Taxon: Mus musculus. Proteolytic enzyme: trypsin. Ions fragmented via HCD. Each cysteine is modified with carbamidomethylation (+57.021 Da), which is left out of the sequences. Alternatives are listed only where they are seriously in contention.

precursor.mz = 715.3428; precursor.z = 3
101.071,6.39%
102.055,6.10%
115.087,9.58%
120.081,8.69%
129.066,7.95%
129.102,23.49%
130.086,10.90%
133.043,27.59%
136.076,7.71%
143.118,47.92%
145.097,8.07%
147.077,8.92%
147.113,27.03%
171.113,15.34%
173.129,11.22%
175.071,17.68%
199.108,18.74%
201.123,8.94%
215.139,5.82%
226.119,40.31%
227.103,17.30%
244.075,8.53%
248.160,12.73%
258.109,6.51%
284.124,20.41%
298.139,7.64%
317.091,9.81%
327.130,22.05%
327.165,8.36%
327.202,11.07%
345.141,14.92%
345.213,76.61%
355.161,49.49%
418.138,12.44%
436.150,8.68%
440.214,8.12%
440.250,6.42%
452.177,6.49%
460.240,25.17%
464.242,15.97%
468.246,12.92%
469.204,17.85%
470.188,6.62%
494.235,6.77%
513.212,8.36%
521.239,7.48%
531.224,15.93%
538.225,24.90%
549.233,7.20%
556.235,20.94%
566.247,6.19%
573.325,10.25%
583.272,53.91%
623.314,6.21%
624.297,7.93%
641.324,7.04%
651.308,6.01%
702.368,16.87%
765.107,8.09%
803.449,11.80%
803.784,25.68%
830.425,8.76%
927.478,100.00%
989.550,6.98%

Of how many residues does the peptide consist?
Residue count: 20.

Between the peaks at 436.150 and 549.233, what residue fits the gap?
Delta = 113.083; match: leucine or isoleucine (L/I) (residue mass 113.084).

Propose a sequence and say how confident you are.
SSCTLPEGANSLPQEIDPTK, 99%

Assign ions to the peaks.
101.071 imm. Q, 102.055 imm. E, 129.102 y1-H2O, 130.086 y1-NH3, 133.043 imm. C(cam), 147.077 a2, 147.113 y1, 175.071 b2, 248.160 y2, 258.109 int(EGA), 284.124 int(PEG), 317.091 b3-H2O, 327.202 y3-H2O, 345.213 y3, 355.161 int(PQE), 418.138 b4-H2O, 436.150 b4, 460.240 y4, 464.242 y8^2, 468.246 int(LPQE), 469.204 int(PEGAN), 521.239 a5, 531.224 b5-H2O, 549.233 b5, 556.235 int(PEGANS), 573.325 y5, 583.272 int(PQEID), 702.368 y6, 830.425 y7, 927.478 y8

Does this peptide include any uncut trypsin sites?
It has none.

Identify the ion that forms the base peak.
That peak, m/z 927.478, is y8: the last 8 residues (PQEIDPTK), charge 1+.